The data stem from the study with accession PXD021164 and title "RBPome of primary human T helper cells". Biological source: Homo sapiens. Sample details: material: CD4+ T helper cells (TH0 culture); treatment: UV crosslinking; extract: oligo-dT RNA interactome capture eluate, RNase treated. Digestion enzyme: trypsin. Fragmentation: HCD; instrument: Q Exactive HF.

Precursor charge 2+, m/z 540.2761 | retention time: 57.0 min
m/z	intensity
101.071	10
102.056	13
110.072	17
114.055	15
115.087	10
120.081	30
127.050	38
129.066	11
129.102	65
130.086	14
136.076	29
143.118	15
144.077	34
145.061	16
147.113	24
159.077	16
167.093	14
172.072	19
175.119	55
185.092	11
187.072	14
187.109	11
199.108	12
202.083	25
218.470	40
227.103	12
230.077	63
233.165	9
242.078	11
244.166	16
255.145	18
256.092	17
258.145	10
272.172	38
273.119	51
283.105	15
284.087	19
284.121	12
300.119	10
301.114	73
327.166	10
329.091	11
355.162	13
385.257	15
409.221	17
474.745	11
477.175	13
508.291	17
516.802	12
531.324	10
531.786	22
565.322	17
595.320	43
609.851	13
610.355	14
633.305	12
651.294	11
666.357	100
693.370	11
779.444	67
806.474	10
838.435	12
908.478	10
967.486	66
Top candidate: [Carbamidomethyl]-NEIASVAYR 0.75 / NE[Carbamidomethyl]IASVAYR 0.05
These differ only in where the modification sits.
Observed mass: 1078.538 Da
Fragment matches, assuming the first:
102.056: Imm-E
136.076: Imm-Y
144.077: a1
172.072: b1
175.119: y1
258.145: int ASV
273.119: a2
283.105: b2-H2O
284.087: b2-NH3
301.114: b2
409.221: y3
508.291: y4
595.320: y5
666.357: y6
779.444: y7
908.478: y8